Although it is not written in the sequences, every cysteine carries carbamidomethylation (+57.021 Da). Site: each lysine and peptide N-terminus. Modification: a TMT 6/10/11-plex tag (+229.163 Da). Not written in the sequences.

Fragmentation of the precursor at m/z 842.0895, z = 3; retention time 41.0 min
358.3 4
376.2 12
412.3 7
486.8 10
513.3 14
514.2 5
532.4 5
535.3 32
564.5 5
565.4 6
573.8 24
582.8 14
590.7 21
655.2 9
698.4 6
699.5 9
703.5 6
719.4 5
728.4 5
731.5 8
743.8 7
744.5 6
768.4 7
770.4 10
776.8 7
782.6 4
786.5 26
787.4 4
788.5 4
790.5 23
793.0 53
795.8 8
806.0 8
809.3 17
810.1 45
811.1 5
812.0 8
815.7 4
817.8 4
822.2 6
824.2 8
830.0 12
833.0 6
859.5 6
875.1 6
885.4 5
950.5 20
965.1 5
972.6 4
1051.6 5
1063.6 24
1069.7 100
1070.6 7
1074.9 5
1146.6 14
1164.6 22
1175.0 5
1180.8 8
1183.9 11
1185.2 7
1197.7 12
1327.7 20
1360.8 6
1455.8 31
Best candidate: AGSSGNSCITYQPSVSGEHK, high
Elemental formula: C100[13C]8H172N28[15N]2O37S
Calculated mass: 2523.2429 Da
Matched intensity: 56%
From protein: Phosphatidylinositol 4-phosphate 5-kinase type-1 alpha (PIP5K1A, Q99755)
Species: Homo sapiens
Labelled peaks:
m/z 1069.7: y8+
m/z 535.3: y8++
m/z 1455.8: b12+
m/z 786.5: y5+
m/z 1063.6: b9+
m/z 790.5: b7+
m/z 1164.6: b10+
m/z 1327.7: b11+
m/z 950.5: b8+
m/z 582.8: b10++
m/z 513.3: y2+
m/z 1146.6: b10-H2O+
m/z 1197.7: y9+
m/z 376.2: y1+
m/z 486.8: y7++
m/z 699.5: y4+
m/z 1180.8: y9-NH3+
m/z 731.5: y11++
m/z 1070.6: y8+ isotope
m/z 703.5: b6+
m/z 1360.8: y10+
m/z 719.4: b12-H2O++
m/z 532.4: b4+
m/z 728.4: b12++
m/z 514.2: y2+ isotope
m/z 1051.6: y8-H2O+
m/z 787.4: y5+ isotope
m/z 972.6: y7+

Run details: This sample is of Homo sapiens origin. Experimental condition: run type: fraction series; strain: Jurkat; material: cells; health: T-cell acute lymphoblastic leukemia cell line; time: 4 hours; tmt channels: vehicle (DMSO) x3, ALV1 1 µM, ALV2 1 µM; fraction: 18. The proteins underwent trypsin digestion. The measurements used Orbitrap Fusion Lumos as the mass spectrometer and CID for fragmentation. Fragments were measured at unit resolution, so match them within 0.5 m/z.